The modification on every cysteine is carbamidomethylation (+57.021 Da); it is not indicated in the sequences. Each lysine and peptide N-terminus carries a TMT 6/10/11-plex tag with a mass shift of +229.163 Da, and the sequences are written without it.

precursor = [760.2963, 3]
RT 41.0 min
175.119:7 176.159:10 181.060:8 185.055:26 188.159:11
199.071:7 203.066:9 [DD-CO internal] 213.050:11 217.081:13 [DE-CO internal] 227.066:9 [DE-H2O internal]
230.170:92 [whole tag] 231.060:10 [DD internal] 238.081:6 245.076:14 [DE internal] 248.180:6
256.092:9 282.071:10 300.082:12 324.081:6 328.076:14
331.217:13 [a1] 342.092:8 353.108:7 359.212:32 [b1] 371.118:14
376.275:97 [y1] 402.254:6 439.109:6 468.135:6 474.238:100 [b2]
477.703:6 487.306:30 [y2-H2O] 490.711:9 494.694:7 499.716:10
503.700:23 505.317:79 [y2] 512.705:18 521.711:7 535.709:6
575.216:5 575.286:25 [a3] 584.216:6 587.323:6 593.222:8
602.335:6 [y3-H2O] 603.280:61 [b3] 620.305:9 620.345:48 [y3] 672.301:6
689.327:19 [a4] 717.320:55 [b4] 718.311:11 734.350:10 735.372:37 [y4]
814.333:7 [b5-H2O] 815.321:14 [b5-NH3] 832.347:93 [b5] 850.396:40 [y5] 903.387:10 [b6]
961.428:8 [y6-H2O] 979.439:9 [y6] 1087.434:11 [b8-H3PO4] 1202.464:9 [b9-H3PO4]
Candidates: {"EDENDAS[+79.9663]DDEDDDEK": "confident, 99%"}
PTMs: phosphorylation on S7 | Elemental formula: C80[13C]8H134N19[15N]2O47P | Calculated mass: 2277.8688 Da | Share of listed intensity explained: 74% | Cleavages seen: 12 of 14 | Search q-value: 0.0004 | Protein: PAX3- and PAX7-binding protein 1 (PAXBP1, Q9Y5B6) | Position in protein: 256-270 | Measured neutral mass: 2277.867 Da

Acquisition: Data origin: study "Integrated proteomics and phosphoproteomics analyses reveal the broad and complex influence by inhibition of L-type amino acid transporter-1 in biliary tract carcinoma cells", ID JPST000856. Sample: Homo sapiens. The sample: strain: KKU-100; material: biliary tract cancer cells; extract: IMAC phosphopeptide enrichment. Peptides were generated by digestion with trypsin. MS used: Q Exactive.